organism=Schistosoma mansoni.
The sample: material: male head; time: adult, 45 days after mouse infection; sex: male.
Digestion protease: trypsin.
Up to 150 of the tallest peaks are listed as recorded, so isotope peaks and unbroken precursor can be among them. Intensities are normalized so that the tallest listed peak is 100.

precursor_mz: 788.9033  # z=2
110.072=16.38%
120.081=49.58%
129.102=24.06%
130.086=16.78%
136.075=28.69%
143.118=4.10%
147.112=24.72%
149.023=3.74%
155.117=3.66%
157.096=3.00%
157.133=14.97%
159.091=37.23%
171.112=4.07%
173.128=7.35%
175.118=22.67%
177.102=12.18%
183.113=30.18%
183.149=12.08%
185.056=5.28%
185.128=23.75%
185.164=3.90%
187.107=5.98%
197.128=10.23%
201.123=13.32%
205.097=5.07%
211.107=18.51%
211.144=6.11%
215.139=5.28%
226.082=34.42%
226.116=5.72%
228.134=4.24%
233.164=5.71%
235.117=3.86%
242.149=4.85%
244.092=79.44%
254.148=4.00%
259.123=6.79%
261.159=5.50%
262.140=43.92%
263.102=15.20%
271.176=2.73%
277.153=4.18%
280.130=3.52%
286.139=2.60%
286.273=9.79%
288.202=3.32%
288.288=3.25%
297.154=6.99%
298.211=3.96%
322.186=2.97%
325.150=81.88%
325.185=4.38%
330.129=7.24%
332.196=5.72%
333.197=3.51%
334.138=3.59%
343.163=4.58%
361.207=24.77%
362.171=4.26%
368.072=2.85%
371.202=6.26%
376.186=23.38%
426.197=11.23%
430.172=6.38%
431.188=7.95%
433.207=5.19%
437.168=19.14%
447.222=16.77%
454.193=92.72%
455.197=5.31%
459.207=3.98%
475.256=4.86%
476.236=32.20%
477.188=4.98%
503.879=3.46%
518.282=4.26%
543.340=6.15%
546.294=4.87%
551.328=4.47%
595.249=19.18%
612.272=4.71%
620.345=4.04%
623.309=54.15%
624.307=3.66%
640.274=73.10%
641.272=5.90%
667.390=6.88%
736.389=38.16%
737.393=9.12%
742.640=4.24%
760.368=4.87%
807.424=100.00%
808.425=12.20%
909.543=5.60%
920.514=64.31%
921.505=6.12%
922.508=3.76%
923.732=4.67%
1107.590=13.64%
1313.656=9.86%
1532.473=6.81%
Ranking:
1. QVNEWIALFDVDK: near certain, 99%
Theoretical neutral mass: 1575.7933 Da | Precursor error: -0.8 ppm | Share of listed intensity explained: 70% | Backbone bonds with an ion: 9 of 12 | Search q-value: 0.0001 | Protein: Antigen Sm21.7 (SM21.7, P32070) | Taxon: Schistosoma mansoni | Precursor neutral mass: 1575.792 Da
Explained peaks: 120.081 imm F, 129.102 y1-H2O, 130.086 y1-NH3, 147.112 y1, 157.133 internal IA-CO, 159.091 imm W, 185.128 internal IA, 211.107 b2-NH3, 226.082 internal NE-H2O, 228.134 b2, 233.164 internal LF-CO, 244.092 internal NE, 261.159 internal LF, 262.140 y2, 263.102 internal FD, 298.211 internal IAL, 325.150 b3-NH3, 330.129 internal DVD, 332.196 internal ALF, 343.163 internal VNE, 361.207 y3, 362.171 internal FDV, 376.186 internal LFD, 430.172 internal NEW, 447.222 internal ALFD, 454.193 b4-NH3, 455.197 b4-NH3 iso1, 459.207 y4-NH3, 475.256 internal LFDV, 476.236 y4, 623.309 y5, 624.307 y5 iso1, 640.274 b5-NH3, 641.272 b5-NH3 iso1, 736.389 y6, 737.393 y6 iso1, 807.424 y7, 808.425 y7 iso1, 920.514 y8